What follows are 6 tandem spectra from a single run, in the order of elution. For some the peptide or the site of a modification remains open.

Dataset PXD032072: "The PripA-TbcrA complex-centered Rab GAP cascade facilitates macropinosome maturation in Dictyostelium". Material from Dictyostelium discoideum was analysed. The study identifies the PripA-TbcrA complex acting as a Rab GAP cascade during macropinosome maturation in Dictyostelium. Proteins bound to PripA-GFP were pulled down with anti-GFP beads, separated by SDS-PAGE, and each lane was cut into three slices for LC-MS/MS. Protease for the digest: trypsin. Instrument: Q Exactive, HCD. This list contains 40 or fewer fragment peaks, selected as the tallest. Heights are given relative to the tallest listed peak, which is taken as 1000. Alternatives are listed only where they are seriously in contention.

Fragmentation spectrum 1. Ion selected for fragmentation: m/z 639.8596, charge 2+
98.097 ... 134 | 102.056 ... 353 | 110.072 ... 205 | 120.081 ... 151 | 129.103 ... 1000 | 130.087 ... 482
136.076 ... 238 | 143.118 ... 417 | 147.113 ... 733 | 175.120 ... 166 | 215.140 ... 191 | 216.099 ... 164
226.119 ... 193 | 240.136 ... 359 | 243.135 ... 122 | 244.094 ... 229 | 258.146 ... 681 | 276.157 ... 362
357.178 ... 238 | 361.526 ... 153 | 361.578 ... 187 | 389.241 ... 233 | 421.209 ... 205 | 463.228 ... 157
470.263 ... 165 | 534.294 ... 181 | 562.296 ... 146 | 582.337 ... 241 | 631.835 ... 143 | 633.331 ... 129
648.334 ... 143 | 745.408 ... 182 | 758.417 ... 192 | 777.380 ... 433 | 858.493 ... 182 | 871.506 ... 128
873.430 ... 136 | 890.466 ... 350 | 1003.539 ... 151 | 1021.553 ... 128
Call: KEYLQNEVKK
Match confidence: fairly confident, 90%
Fragment ions:
98.097 ... 134 <?> | 102.056 ... 353 <imm. E> | 110.072 ... 205 <?> | 120.081 ... 151 <?> | 129.103 ... 1000 <y1-H2O+> | 130.087 ... 482 <y1-NH3+>
136.076 ... 238 <imm. Y> | 143.118 ... 417 <?> | 147.113 ... 733 <y1+> | 175.120 ... 166 <?> | 215.140 ... 191 <?> | 216.099 ... 164 <?>
226.119 ... 193 <?> | 240.136 ... 359 <b2-H2O+> | 243.135 ... 122 <?> | 244.094 ... 229 <?> | 258.146 ... 681 <b2+> | 276.157 ... 362 <?>
357.178 ... 238 <?> | 361.526 ... 153 <?> | 361.578 ... 187 <?> | 389.241 ... 233 <?> | 421.209 ... 205 <b3+> | 463.228 ... 157 <?>
470.263 ... 165 <?> | 534.294 ... 181 <b4+> | 562.296 ... 146 <?> | 582.337 ... 241 <?> | 631.835 ... 143 <?> | 633.331 ... 129 <?>
648.334 ... 143 <?> | 745.408 ... 182 <?> | 758.417 ... 192 <?> | 777.380 ... 433 <?> | 858.493 ... 182 <?> | 871.506 ... 128 <?>
873.430 ... 136 <?> | 890.466 ... 350 <?> | 1003.539 ... 151 <?> | 1021.553 ... 128 <?>

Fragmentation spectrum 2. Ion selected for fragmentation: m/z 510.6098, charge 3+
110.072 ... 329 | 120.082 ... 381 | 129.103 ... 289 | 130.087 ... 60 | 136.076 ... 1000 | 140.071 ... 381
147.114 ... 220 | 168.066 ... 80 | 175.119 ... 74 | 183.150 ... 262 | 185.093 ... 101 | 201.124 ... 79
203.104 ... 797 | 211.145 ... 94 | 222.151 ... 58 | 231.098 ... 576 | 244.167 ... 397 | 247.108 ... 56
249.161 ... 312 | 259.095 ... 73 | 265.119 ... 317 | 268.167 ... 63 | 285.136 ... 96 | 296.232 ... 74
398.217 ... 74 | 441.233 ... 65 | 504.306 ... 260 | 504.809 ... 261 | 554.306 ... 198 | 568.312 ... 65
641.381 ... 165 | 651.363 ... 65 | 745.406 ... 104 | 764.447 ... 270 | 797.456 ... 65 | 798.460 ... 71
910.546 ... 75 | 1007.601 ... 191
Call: TEEYPLGVHFLPK
Match confidence: confident, 99%
Fragment ions:
110.072 ... 329 <imm. H> | 120.082 ... 381 <imm. F> | 129.103 ... 289 <y1-H2O+> | 130.087 ... 60 <y1-NH3+> | 136.076 ... 1000 <imm. Y> | 140.071 ... 381 <?>
147.114 ... 220 <y1+> | 168.066 ... 80 <?> | 175.119 ... 74 <?> | 183.150 ... 262 <internal PL-CO> | 185.093 ... 101 <?> | 201.124 ... 79 <?>
203.104 ... 797 <a2+> | 211.145 ... 94 <internal PL> | 222.151 ... 58 <?> | 231.098 ... 576 <b2+> | 244.167 ... 397 <y2+> | 247.108 ... 56 <?>
249.161 ... 312 <?> | 259.095 ... 73 <internal EE> | 265.119 ... 317 <?> | 268.167 ... 63 <internal PLG> | 285.136 ... 96 <internal HF> | 296.232 ... 74 <?>
398.217 ... 74 <internal HFL> | 441.233 ... 65 <?> | 504.306 ... 260 <y9++> | 504.809 ... 261 <y9++ isotope> | 554.306 ... 198 <?> | 568.312 ... 65 <?>
641.381 ... 165 <y5+> | 651.363 ... 65 <internal PLGVHF> | 745.406 ... 104 <?> | 764.447 ... 270 <?> | 797.456 ... 65 <y7+> | 798.460 ... 71 <?>
910.546 ... 75 <y8+> | 1007.601 ... 191 <y9+>

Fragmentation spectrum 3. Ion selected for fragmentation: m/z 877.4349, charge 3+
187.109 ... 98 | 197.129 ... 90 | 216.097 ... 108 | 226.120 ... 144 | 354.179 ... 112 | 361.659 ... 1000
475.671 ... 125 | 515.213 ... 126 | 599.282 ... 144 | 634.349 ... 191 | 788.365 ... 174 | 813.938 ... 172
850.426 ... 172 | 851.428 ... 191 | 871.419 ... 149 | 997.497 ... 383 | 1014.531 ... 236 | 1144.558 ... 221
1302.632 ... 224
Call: QSSDVNNLNKDLGTFFSESTNGKK
Match confidence: fairly confident, 90%
Fragment ions:
187.109 ... 98 <?> | 197.129 ... 90 <?> | 216.097 ... 108 <b2+> | 226.120 ... 144 <?> | 354.179 ... 112 <?> | 361.659 ... 1000 <?>
475.671 ... 125 <?> | 515.213 ... 126 <?> | 599.282 ... 144 <b11-H2O++> | 634.349 ... 191 <y6+> | 788.365 ... 174 <?> | 813.938 ... 172 <?>
850.426 ... 172 <y8+> | 851.428 ... 191 <?> | 871.419 ... 149 <precursor-H2O+++> | 997.497 ... 383 <y9+> | 1014.531 ... 236 <?> | 1144.558 ... 221 <y10+>
1302.632 ... 224 <y12+>

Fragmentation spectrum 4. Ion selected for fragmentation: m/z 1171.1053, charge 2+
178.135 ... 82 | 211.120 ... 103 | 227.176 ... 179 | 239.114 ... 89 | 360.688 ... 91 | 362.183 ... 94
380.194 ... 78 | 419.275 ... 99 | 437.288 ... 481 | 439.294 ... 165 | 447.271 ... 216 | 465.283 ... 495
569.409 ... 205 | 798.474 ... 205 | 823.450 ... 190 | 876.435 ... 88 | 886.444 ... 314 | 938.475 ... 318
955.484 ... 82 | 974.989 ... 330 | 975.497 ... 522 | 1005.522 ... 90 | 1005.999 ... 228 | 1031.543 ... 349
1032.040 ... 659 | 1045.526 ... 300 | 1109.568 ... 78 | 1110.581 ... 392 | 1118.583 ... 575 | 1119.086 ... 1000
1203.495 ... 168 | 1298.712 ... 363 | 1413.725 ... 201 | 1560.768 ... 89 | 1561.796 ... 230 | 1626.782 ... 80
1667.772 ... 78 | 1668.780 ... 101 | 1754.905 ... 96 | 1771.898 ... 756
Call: none found

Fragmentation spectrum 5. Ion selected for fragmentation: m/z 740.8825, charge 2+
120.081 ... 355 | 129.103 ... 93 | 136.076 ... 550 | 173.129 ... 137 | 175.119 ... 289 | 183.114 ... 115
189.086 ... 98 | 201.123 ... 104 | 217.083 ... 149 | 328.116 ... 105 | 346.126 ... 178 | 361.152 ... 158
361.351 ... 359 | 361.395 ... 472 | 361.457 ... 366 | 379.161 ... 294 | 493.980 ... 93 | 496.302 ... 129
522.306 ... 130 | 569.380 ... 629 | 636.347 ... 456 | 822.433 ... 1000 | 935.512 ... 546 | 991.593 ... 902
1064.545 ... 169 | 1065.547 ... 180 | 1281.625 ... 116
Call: LSSEEIWNYLAR
Match confidence: confident, 99%
Fragment ions:
120.081 ... 355 <?> | 129.103 ... 93 <?> | 136.076 ... 550 <imm. Y> | 173.129 ... 137 <a2+> | 175.119 ... 289 <y1+> | 183.114 ... 115 <b2-H2O+>
189.086 ... 98 <internal SE-CO> | 201.123 ... 104 <b2+> | 217.083 ... 149 <internal SE> | 328.116 ... 105 <internal SEE-H2O> | 346.126 ... 178 <internal SEE> | 361.152 ... 158 <?>
361.351 ... 359 <?> | 361.395 ... 472 <?> | 361.457 ... 366 <?> | 379.161 ... 294 <?> | 493.980 ... 93 <?> | 496.302 ... 129 <?>
522.306 ... 130 <y4+> | 569.380 ... 629 <?> | 636.347 ... 456 <y5+> | 822.433 ... 1000 <y6+> | 935.512 ... 546 <y7+> | 991.593 ... 902 <?>
1064.545 ... 169 <y8+> | 1065.547 ... 180 <y8+ isotope> | 1281.625 ... 116 <?>

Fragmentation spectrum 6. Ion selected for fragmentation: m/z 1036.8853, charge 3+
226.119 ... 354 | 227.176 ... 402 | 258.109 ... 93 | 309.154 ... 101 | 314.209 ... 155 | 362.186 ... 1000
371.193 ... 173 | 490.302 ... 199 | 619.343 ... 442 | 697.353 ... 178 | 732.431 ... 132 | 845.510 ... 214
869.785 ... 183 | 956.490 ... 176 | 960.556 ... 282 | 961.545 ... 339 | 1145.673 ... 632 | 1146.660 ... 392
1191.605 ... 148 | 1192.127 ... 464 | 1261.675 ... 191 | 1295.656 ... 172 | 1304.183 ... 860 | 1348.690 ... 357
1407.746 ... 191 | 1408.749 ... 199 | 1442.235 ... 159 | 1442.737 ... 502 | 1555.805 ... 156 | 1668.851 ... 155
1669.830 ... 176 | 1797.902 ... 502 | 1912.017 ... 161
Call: ILSTSPQTQLEIENFFDGKDLIETLTR
Match confidence: confident, 99%
Fragment ions:
226.119 ... 354 <internal PQ> | 227.176 ... 402 <b2+> | 258.109 ... 93 <?> | 309.154 ... 101 <?> | 314.209 ... 155 <b3+> | 362.186 ... 1000 <?>
371.193 ... 173 <internal QLE> | 490.302 ... 199 <y4+> | 619.343 ... 442 <y5+> | 697.353 ... 178 <internal PQTQLE> | 732.431 ... 132 <y6+> | 845.510 ... 214 <y7+>
869.785 ... 183 <?> | 956.490 ... 176 <b9+> | 960.556 ... 282 <?> | 961.545 ... 339 <?> | 1145.673 ... 632 <y10+> | 1146.660 ... 392 <?>
1191.605 ... 148 <y20++> | 1192.127 ... 464 <?> | 1261.675 ... 191 <?> | 1295.656 ... 172 <y22-NH3++> | 1304.183 ... 860 <y22++> | 1348.690 ... 357 <?>
1407.746 ... 191 <y12+> | 1408.749 ... 199 <y12+ isotope> | 1442.235 ... 159 <?> | 1442.737 ... 502 <?> | 1555.805 ... 156 <?> | 1668.851 ... 155 <y14+>
1669.830 ... 176 <?> | 1797.902 ... 502 <y15+> | 1912.017 ... 161 <?>